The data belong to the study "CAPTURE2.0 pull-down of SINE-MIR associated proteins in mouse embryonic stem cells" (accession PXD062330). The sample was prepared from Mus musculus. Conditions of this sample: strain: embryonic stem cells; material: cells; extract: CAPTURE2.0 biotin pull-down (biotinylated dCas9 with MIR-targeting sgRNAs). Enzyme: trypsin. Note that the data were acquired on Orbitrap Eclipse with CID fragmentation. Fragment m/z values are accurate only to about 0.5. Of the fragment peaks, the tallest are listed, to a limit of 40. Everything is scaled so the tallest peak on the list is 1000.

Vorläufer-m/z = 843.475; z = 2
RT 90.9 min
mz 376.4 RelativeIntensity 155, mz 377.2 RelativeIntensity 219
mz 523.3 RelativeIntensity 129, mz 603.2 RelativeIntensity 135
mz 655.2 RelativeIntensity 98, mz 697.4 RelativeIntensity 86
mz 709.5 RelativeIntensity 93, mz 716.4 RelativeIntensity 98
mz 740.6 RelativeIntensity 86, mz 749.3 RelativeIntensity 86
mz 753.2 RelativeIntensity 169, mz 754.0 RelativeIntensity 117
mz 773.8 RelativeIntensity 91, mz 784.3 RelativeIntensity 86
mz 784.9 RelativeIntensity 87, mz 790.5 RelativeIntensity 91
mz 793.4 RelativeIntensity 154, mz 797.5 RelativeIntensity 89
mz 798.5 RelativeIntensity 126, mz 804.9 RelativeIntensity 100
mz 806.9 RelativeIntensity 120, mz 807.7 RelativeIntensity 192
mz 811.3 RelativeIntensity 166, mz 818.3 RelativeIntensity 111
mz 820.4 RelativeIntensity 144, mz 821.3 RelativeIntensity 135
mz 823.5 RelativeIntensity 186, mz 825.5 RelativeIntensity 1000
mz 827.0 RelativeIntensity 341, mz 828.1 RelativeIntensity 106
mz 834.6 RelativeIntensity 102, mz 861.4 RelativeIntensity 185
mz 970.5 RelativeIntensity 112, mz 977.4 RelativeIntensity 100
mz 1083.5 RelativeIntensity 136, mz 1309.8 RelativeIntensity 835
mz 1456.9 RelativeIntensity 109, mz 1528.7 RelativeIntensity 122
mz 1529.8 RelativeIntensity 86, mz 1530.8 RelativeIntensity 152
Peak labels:
376.4  y1
523.3  y2
709.5  y3
823.5  y4
970.5  y5
1083.5  y6
1309.8  y8
377.2  b1
603.2  b3
716.4  b4
977.4  b6
834.6  prec-H2O++
Best candidate: (tmt)-FPELFNWFK(tmt), almost certain
PTMs: a TMT 6/10/11-plex tag on the N-terminus and a TMT 6/10/11-plex tag on K9
Chemical formula: C80[13C]8H122N14[15N]2O17
Explained intensity: 34%
Backbone bonds with an ion: 7 of 8
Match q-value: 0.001
Organism: Mus musculus